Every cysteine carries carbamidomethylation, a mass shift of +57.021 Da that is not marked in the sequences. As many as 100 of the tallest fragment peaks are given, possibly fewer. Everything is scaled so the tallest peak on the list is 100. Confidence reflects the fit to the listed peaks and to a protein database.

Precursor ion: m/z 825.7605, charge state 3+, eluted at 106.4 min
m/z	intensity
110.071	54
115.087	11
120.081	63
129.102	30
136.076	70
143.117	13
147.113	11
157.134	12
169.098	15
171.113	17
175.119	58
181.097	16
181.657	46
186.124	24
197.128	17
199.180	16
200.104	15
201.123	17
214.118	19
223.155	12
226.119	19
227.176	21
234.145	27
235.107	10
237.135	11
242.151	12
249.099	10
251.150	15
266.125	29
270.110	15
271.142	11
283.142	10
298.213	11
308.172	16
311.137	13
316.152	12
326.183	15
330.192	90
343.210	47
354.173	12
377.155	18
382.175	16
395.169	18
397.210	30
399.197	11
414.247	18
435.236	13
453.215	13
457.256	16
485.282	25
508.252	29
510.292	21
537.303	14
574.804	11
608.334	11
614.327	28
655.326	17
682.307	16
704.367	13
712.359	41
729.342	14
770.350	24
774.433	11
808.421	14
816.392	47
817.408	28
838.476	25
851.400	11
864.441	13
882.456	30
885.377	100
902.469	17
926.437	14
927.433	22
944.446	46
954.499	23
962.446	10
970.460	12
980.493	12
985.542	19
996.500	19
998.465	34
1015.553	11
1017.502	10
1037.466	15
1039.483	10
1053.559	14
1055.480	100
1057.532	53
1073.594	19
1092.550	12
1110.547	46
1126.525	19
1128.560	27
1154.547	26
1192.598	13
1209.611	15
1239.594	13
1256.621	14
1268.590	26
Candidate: LLAANAAAAAFYAQALQSDEAAPAR (99%)
PTMs: none | Backbone bonds with an ion: 15 of 24 | Order taken from the database: A4-A10, Y12-A13, P23-A24
Annotation: 120.08: Imm-F, 136.08: Imm-Y, 175.12: y1, 199.18: a2, 214.12: internal-AAA, 227.18: b2, 271.14: internal-AQA, 298.21: b3, 326.18: y3-17, 343.21: y3, 382.18: internal-AFY, 414.25: y4, 453.22: internal-AAFY, 485.28: y5, 537.30: b6-17, 608.33: b7-17, 614.33: y6, 655.33: y13-18^2, 729.34: y7, 816.39: y8, 838.48: b10, 926.44: y9-18, 944.45: y9, 985.54: b11, 1057.53: y10, 1110.55: y11-18, 1128.56: y11, 1239.59: y12-17, 1256.62: y12
Probable second peptide in the scan: HQELFDDLGVNVNNGLSDLYSK (3+), giving 147.11: y1, 234.15: y2, 266.13: b2, 395.17: b3, 397.21: y3, 508.25: b4, 510.29: y4, 770.35: b6, 882.46: y8, 885.38: b7, 996.50: y9, 998.47: b8, 1055.48: b9, 1154.55: b10, 1209.61: y11, 1268.59: b11

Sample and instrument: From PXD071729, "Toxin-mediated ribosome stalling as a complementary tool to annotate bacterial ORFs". The sample originates from Mycobacterium tuberculosis H37Rv. The digest was prepared with trypsin. MS instrument: Orbitrap Eclipse.